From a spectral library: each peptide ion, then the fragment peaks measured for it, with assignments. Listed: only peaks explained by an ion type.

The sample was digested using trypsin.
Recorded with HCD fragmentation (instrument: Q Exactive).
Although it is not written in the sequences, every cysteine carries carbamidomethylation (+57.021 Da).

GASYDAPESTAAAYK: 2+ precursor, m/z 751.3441
(129.066, 0.325) "b2";
(129.102, 0.551) "y1-H2O";
(136.076, 1.000) "Imm-Y";
(198.088, 0.188) "b3-H2O";
(216.097, 0.283) "b3";
(296.126, 0.182) "internal-PES-H2O";
(310.177, 0.199) "y2";
(314.132, 0.161) "internal-PES";
(366.128, 0.497) "internal-SYD";
(381.214, 0.191) "y3";
(437.169, 0.135) "internal-ASYD";
(452.248, 0.290) "y4";
(840.404, 0.153) "y8";
(937.470, 0.965) "y9";
(1123.531, 0.354) "y11"
Chance of being right: 0.99